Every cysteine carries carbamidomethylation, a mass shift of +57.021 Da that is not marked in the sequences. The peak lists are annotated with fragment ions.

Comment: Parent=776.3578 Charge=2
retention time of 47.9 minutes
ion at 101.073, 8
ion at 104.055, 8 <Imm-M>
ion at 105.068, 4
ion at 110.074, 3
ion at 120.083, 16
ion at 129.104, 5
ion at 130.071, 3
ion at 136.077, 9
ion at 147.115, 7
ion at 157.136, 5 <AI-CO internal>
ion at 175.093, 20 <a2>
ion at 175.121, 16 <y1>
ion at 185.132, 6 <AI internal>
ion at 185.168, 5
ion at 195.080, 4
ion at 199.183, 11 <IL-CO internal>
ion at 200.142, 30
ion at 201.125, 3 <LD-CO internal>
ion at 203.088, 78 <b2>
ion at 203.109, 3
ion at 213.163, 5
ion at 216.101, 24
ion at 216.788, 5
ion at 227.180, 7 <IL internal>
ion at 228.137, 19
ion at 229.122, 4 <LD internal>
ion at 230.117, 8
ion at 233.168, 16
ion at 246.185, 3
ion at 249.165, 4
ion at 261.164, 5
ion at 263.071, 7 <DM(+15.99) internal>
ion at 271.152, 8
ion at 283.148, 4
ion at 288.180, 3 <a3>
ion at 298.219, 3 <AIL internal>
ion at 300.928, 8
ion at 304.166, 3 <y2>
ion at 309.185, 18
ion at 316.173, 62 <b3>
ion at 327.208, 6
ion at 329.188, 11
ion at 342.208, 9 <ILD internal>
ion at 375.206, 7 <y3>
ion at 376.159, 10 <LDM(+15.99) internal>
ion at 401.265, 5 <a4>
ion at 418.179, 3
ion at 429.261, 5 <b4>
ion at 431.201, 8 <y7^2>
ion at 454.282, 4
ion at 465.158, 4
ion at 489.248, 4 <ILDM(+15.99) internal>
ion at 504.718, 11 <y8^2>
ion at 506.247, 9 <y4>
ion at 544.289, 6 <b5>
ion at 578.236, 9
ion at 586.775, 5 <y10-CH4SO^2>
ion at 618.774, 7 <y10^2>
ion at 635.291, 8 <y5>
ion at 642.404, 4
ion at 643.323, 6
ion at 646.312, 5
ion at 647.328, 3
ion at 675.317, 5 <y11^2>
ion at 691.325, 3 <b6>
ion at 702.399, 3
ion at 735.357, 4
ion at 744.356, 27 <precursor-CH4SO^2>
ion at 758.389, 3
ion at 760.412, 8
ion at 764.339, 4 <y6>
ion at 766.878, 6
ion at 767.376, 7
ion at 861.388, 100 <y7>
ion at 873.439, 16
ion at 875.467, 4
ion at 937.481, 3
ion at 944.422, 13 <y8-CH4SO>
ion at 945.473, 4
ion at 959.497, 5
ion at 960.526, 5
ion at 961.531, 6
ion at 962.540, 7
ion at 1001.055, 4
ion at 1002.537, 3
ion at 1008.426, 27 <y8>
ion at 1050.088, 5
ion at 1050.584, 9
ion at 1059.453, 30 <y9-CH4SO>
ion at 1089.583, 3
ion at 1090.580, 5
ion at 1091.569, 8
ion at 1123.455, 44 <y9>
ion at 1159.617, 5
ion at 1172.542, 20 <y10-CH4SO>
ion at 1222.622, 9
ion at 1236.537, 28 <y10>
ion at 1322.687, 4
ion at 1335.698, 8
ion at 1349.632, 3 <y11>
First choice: MAILDM(+15.99)PEEMAER - 99%
PTMs: oxidation on M6 | Calculated mass: 1550.6779 Da | Matched intensity: 60% | Bond coverage: 11 of 12 | Source protein: Fe-S cluster assembly ATPase SufC (sufC, A0A2R8A2W2) | Residues: 128-140 | Taxon: Carnobacterium divergens | Measured neutral mass: 1550.701 Da | Stretches of unproven order: M1-A2

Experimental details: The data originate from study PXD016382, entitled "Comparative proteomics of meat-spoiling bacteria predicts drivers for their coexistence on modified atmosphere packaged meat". Recorded for this sample: material: bacterial cells; medium: meat simulation medium; time: exponential growth phase. The proteins were cleaved with trypsin. Spectra were acquired by HCD fragmentation; the instrument was Q Exactive HF-X.